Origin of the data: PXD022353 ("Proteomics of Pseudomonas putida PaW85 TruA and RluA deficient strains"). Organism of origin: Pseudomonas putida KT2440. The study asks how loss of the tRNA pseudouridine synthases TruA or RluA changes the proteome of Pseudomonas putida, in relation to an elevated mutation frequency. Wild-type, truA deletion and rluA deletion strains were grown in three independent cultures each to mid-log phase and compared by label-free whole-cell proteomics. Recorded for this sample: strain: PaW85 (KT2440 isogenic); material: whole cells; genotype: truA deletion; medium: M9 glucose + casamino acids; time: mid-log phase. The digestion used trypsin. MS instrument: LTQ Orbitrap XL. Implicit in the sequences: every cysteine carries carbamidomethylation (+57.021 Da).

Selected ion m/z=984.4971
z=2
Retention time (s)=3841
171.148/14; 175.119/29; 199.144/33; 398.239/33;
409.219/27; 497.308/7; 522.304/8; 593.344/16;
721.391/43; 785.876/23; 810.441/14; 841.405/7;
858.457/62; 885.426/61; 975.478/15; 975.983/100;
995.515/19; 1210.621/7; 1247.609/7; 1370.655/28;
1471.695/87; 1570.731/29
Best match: VVAQVTCNTHHQALAYR
Est. probability: 99%
PTMs: only the fixed ones
Molecular formula: C84H134N28O25S
Mass error: +0.0 ppm
Intensity explained: 98%
Source protein: Glycosyl transferase, group 2 family protein (PP_1792, Q88LY4)
Location: 158-174
Fragment assignments: 171.148 a2; 175.119 y1; 199.144 b2; 398.239 b4; 409.219 y3; 497.308 b5; 522.304 y4; 593.344 y5; 721.391 y6; 785.876 y13^2; 841.405 y14-NH3^2; 858.457 y7; 885.426 y15^2; 975.478 prec-H2O^2; 975.983 prec-NH3^2; 995.515 y8; 1210.621 y10; 1247.609 b11; 1370.655 y11; 1471.695 y12; 1570.731 y13